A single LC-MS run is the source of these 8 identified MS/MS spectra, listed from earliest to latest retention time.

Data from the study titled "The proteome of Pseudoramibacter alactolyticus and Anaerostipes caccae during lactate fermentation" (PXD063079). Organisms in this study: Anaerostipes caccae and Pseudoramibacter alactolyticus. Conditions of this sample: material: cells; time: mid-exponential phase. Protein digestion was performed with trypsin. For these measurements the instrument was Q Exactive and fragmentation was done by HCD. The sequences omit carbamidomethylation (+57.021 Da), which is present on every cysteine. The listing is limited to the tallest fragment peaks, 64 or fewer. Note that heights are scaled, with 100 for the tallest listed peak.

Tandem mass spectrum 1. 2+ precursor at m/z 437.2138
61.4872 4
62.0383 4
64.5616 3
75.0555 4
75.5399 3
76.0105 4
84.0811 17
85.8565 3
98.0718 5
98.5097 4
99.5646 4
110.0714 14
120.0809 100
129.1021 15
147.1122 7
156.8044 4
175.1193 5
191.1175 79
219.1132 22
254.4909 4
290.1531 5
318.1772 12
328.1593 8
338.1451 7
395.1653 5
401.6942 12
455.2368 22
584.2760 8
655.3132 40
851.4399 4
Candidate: AFAEHGNK
Assignment confidence: 99%
Other possibilities: none in contention
Modified residues: none; Calculated monoisotopic mass: 872.4141 Da; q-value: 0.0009; Measured neutral mass: 872.413 Da
Fragment ions: {"147.1122": "y1", "318.1772": "y3", "455.2368": "y4", "584.2760": "y5", "655.3132": "y6", "328.1593": "y6^2+", "401.6942": "y7^2+", "219.1132": "b2", "290.1531": "b3", "129.1021": "y1-18", "191.1175": "a2", "338.1451": "int. AEH", "395.1653": "int. AEHG", "84.0811": "immonium K-17", "110.0714": "immonium H", "120.0809": "immonium F"}

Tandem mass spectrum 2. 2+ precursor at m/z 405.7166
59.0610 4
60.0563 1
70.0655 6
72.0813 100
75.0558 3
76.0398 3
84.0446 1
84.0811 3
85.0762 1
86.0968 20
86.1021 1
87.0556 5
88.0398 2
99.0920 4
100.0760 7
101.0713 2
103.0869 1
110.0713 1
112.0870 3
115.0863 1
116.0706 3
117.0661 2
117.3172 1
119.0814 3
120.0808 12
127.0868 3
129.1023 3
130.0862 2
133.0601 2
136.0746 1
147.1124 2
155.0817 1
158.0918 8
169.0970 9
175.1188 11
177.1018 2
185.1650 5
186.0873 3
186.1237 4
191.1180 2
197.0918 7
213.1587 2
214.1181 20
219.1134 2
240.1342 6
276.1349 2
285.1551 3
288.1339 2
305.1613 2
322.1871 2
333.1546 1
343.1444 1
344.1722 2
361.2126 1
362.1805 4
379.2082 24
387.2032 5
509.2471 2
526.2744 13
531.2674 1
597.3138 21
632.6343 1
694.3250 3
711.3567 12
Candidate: VNAFGFR
Assignment confidence: 99%
Other possibilities: none in contention
Modified residues: none; Calculated monoisotopic mass: 809.4184 Da; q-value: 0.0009; Measured neutral mass: 809.419 Da
Fragment ions: {"175.1188": "y1", "322.1871": "y2", "379.2082": "y3", "526.2744": "y4", "597.3138": "y5", "711.3567": "y6", "214.1181": "b2", "285.1551": "b3", "158.0918": "y1-17", "305.1613": "y2-17", "362.1805": "y3-17", "509.2471": "y4-17", "694.3250": "y6-17", "197.0918": "b2-17", "186.1237": "a2", "186.0873": "int. NA", "191.1180": "int. AF-28", "219.1134": "int. AF", "276.1349": "int. AFG", "333.1546": "int. NAF", "72.0813": "immonium V", "87.0556": "immonium N", "112.0870": "immonium R-17", "120.0808": "immonium F"}

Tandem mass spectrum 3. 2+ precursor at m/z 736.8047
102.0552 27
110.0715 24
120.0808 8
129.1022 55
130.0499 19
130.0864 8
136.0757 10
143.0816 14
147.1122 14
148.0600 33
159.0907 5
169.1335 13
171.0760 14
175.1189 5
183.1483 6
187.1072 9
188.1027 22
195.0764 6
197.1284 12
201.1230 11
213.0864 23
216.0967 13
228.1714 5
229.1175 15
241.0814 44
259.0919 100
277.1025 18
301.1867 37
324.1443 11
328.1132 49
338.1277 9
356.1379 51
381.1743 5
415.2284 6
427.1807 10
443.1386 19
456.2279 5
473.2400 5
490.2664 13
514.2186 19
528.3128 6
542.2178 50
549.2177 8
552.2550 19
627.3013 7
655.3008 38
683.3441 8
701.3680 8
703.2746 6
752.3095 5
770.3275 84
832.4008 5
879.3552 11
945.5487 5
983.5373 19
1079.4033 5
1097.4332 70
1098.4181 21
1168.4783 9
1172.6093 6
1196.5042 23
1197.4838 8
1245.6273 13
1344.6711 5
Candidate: SMHWIDPDDVEE
Assignment confidence: 99%
Other possibilities: none in contention
Modified residues: none; Calculated monoisotopic mass: 1471.5926 Da; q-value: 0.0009; Measured neutral mass: 1471.595 Da
Fragment ions: {"148.0600": "y1", "277.1025": "y2", "703.2746": "y6", "356.1379": "b3", "542.2178": "b4", "655.3008": "b5", "770.3275": "b6", "1097.4332": "b9", "549.2177": "b9^2+", "1196.5042": "b10", "130.0499": "y1-18", "259.0919": "y2-18", "338.1277": "b3-18", "752.3095": "b6-18", "514.2186": "a4", "627.3013": "a5", "201.1230": "int. ID-28", "213.0864": "int. DP", "229.1175": "int. ID", "324.1443": "int. HW", "328.1132": "int. DPD", "427.1807": "int. PDDV", "443.1386": "int. DPDD", "552.2550": "int. HWID", "102.0552": "immonium E", "110.0715": "immonium H", "159.0907": "immonium W"}
Another precursor seems to contribute: KVFDPNMILNPGK (2+), giving y1 147.1122, b2 228.1714, y3 301.1867, y4 415.2284, b4 490.2664, y5 528.3128, b7 832.4008, y9 983.5373, b10 1172.6093, y11 1245.6273

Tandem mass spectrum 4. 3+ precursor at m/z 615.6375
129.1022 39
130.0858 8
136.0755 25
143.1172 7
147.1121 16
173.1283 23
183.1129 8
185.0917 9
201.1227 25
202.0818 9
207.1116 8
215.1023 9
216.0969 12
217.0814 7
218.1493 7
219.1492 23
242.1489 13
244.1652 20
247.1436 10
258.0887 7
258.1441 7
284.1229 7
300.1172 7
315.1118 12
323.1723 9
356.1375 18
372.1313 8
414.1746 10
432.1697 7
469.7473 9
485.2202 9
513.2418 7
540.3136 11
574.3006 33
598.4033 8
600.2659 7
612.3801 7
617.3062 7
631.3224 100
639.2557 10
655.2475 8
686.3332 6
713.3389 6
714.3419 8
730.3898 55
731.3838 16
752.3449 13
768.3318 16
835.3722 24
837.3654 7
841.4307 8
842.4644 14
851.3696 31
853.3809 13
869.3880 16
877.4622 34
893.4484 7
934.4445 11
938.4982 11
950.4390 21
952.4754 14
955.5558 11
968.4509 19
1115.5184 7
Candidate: SM[+15.9949]HPDALTVFVGPCVAK
Assignment confidence: 99%
Other possibilities: none in contention
Modified residues: oxidation on M2; Calculated monoisotopic mass: 1843.8961 Da; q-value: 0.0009; Measured neutral mass: 1843.891 Da
Fragment ions: {"147.1121": "y1", "218.1493": "y2", "574.3006": "y5", "631.3224": "y6", "730.3898": "y7", "877.4622": "y8", "372.1313": "b3", "655.2475": "b6", "768.3318": "b7", "869.3880": "b8", "968.4509": "b9", "1115.5184": "b10", "129.1022": "y1-18", "130.0858": "y1-17", "201.1227": "y2-17", "851.3696": "b8-18", "950.4390": "b9-18", "219.1492": "int. VF-28", "247.1436": "int. VF", "258.0887": "int. PC", "284.1229": "int. PDA", "315.1118": "int. GPC"}

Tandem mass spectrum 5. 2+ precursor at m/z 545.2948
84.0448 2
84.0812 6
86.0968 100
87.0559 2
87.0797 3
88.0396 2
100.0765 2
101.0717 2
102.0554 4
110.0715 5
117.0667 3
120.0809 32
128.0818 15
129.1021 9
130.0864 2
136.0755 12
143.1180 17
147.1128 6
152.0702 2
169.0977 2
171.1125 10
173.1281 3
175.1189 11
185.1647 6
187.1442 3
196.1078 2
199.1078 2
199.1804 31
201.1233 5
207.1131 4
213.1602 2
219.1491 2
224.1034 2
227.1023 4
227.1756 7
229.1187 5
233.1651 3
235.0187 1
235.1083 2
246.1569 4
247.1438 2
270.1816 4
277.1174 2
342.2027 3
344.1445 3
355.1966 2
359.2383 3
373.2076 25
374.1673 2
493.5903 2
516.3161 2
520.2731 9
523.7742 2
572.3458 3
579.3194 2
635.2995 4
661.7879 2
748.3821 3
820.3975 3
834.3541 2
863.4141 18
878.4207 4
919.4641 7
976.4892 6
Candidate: LLDIDFPEK
Assignment confidence: 99%
Other possibilities: none in contention
Modified residues: none; Calculated monoisotopic mass: 1088.5754 Da; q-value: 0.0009; Measured neutral mass: 1088.575 Da
Fragment ions: {"147.1128": "y1", "373.2076": "y3", "520.2731": "y4", "635.2995": "y5", "748.3821": "y6", "863.4141": "y7", "976.4892": "y8", "227.1756": "b2", "342.2027": "b3", "129.1021": "y1-18", "130.0864": "y1-17", "355.1966": "y3-18", "199.1804": "a2", "199.1078": "int. PE-28", "201.1233": "int. LD-28", "227.1023": "int. PE", "229.1187": "int. LD", "344.1445": "int. DID", "374.1673": "int. FPE", "84.0448": "immonium E-18", "84.0812": "immonium K-17", "86.0968": "immonium L/I", "88.0396": "immonium D", "102.0554": "immonium E", "120.0809": "immonium F"}

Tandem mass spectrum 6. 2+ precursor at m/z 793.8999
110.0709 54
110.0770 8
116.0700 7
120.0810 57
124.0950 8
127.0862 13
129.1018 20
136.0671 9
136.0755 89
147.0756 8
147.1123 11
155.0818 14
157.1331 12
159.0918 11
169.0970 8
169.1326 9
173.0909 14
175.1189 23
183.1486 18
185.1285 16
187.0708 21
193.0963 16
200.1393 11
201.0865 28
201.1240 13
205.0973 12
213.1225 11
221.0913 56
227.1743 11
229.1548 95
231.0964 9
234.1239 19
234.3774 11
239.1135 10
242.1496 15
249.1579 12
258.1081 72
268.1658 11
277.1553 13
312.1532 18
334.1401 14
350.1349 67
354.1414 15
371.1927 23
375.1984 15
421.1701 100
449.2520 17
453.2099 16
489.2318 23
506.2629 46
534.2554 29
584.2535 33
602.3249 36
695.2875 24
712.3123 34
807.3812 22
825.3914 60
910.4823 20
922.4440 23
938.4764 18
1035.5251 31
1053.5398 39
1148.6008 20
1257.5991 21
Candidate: YGEAILQMVDHTPI
Assignment confidence: 90%
Other possibilities: none in contention
Modified residues: none; Calculated monoisotopic mass: 1585.7810 Da; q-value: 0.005; Measured neutral mass: 1585.785 Da
Fragment ions: {"229.1548": "y2", "1053.5398": "y9", "221.0913": "b2", "350.1349": "b3", "421.1701": "b4", "534.2554": "b5", "1257.5991": "b11", "449.2520": "y4-18", "922.4440": "y8-18", "1035.5251": "y9-18", "193.0963": "a2", "506.2629": "a5", "157.1331": "int. AI-28", "173.0909": "int. EA-28", "185.1285": "int. AI", "187.0708": "int. GE", "201.0865": "int. EA", "227.1743": "int. IL", "239.1135": "int. HT", "242.1496": "int. LQ", "258.1081": "int. GEA", "354.1414": "int. DHT", "371.1927": "int. GEAI", "453.2099": "int. VDHT", "110.0709": "immonium H", "136.0755": "immonium Y"}

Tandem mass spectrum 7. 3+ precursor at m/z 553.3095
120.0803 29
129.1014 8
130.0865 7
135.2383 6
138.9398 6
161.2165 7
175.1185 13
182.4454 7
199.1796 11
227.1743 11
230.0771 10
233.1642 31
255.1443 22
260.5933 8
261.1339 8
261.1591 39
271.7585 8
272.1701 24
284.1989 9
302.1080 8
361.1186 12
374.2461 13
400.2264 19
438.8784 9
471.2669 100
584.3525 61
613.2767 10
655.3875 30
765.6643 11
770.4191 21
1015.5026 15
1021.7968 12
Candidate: LFILGVMNDAIAQPR
Assignment confidence: 99%
Other possibilities: none in contention
Modified residues: none; Calculated monoisotopic mass: 1656.9021 Da; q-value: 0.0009; Measured neutral mass: 1656.907 Da
Fragment ions: {"175.1185": "y1", "272.1701": "y2", "400.2264": "y3", "471.2669": "y4", "584.3525": "y5", "655.3875": "y6", "770.4191": "y7", "1015.5026": "y9", "261.1591": "b2", "374.2461": "b3", "255.1443": "y2-17", "233.1642": "a2", "199.1796": "int. IL-28", "227.1743": "int. IL", "230.0771": "int. ND", "284.1989": "int. ILG", "361.1186": "int. MND", "120.0803": "immonium F"}

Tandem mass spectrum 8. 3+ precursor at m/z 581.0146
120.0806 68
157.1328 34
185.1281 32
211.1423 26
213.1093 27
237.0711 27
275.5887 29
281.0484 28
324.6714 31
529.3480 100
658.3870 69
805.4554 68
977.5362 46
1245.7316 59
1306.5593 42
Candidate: ALTPLIVDLFEQILR
Assignment confidence: 90%
Other possibilities: none in contention
Modified residues: none; Calculated monoisotopic mass: 1740.0186 Da; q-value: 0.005; Measured neutral mass: 1740.022 Da
Fragment ions: {"529.3480": "y4", "658.3870": "y5", "805.4554": "y6", "185.1281": "b2", "157.1328": "a2", "211.1423": "int. PL", "120.0806": "immonium F"}